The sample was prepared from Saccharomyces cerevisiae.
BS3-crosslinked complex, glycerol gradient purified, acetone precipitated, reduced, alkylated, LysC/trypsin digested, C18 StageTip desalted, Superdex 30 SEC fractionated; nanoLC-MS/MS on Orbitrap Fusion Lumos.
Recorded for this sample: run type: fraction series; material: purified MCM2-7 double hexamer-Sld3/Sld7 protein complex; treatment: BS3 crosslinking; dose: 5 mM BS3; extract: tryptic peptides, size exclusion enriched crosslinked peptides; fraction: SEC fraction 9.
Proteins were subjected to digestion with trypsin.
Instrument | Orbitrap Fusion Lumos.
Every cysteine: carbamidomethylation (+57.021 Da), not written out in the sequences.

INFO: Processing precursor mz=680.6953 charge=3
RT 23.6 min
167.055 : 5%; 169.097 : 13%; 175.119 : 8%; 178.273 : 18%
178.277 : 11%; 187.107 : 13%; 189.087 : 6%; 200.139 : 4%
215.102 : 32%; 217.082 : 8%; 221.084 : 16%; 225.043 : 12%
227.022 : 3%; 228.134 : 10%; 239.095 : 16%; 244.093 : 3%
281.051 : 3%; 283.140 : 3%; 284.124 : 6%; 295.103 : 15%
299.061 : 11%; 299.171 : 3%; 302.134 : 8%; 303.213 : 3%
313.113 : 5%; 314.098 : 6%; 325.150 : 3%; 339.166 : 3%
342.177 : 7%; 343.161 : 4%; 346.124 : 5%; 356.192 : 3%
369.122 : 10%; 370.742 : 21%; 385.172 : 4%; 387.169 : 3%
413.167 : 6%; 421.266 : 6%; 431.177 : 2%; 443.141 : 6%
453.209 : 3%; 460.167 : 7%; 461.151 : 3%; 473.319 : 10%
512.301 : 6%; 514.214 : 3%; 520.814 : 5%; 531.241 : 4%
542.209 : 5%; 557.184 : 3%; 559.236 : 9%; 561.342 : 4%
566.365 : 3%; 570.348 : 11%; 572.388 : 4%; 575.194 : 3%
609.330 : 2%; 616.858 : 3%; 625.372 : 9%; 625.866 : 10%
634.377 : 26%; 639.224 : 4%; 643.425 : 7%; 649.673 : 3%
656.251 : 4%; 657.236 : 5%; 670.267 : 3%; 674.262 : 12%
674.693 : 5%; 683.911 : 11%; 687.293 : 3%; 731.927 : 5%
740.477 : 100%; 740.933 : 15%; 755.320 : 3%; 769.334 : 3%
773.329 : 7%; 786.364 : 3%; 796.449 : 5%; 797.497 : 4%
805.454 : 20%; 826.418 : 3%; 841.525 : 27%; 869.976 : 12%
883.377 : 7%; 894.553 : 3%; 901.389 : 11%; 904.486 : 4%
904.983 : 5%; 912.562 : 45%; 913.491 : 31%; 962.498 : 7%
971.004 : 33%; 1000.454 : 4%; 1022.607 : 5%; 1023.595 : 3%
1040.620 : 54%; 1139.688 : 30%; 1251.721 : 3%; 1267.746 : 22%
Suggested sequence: VDSEENVQVQATPAVK[+42.0106]KR (80%); else VDSEENVQVQATPAVKK[+42.0106]R (5%)
Same sequence; the site is what is uncertain.
Protein match: DNA replication regulator SLD3 (SLD3, P53135)
Location: 589-606
Precursor neutral mass: 2039.064 Da
Explained peaks, assuming the first:
m/z 169.097: int PA
m/z 175.119: y1
m/z 187.107: a2
m/z 189.087: int SE-CO
m/z 200.139: int VQ-CO
m/z 215.102: b2
m/z 217.082: int SE
m/z 228.134: int VQ
m/z 244.093: int EN
m/z 284.124: b3-H2O
m/z 299.171: int VQA
m/z 302.134: b3
m/z 303.213: y2
m/z 325.150: int ENV-H2O
m/z 342.177: int NVQ
m/z 343.161: int ENV
m/z 346.124: int SEE
m/z 356.192: int QVQ
m/z 370.742: y6++
m/z 413.167: b4-H2O
m/z 421.266: y7++
m/z 431.177: b4
m/z 460.167: int SEEN
m/z 461.151: int DSEE
m/z 473.319: y3
m/z 512.301: y9-NH3++
m/z 520.814: y9++
m/z 542.209: b5-H2O
m/z 561.342: y10-H2O++
m/z 566.365: int PAVK[+42.0106]K
m/z 570.348: y10++
m/z 572.388: y4
m/z 609.330: y16+++
m/z 625.372: y11-H2O++
m/z 625.866: y11-NH3++
m/z 634.377: y11++
m/z 643.425: y5
m/z 656.251: b6-H2O
m/z 657.236: b6-NH3
m/z 674.262: b6
m/z 674.693: precursor-H2O+++
m/z 683.911: y12++
m/z 731.927: y13-H2O++
m/z 740.477: y6
m/z 740.933: y13++
m/z 755.320: b7-H2O
m/z 773.329: b7
m/z 796.449: y14-H2O++
m/z 805.454: y14++
m/z 841.525: y7
m/z 869.976: y15++
m/z 883.377: b8-H2O
m/z 894.553: y8-H2O
m/z 901.389: b8
m/z 904.486: y16-H2O++
m/z 904.983: y16-NH3++
m/z 912.562: y8
m/z 913.491: y16++
m/z 962.498: y17-NH3++
m/z 971.004: y17++
m/z 1000.454: b9
m/z 1022.607: y9-H2O
m/z 1023.595: y9-NH3
m/z 1040.620: y9
m/z 1139.688: y10
m/z 1267.746: y11